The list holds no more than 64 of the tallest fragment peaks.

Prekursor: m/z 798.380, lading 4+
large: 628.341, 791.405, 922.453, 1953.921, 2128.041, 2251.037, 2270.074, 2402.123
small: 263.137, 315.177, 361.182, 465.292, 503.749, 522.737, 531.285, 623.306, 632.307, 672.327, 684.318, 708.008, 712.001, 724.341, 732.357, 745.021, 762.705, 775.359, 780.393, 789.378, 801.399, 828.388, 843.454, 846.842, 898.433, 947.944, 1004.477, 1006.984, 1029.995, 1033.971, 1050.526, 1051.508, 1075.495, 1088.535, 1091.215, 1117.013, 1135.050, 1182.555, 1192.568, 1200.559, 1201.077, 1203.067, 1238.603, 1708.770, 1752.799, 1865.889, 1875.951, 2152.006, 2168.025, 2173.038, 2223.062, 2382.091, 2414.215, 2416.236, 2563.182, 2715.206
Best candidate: C[Cysteinyl]DIDIRKDLYANNVLSGGTTMYPGIADR
Probability correct: 0.30
Could also be: -
Fragment annotation:
361.182	y(3)
531.285	y(5)
628.341	y(6)
791.405	y(7)
922.453	y(8)
1033.971	b(18)(2+)
1075.495	b(19)-H2O(2+)
1135.050	b(20)(2+)
1200.559	b(21)(2+)
1238.603	y(12)
1752.799	b(14)
1865.889	b(15)
2168.025	b(19)
2251.037	b(20)-H2O
2382.091	b(21)-H2O
2563.182	b(22)

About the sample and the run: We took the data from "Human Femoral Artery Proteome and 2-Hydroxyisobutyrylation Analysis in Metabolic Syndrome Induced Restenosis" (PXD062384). Derived from Homo sapiens. The proteins were cleaved with trypsin. For these measurements the instrument was timsTOF Pro. Peaks come from MaxQuant's processed lists, in which most multiply charged fragments are given as 1+.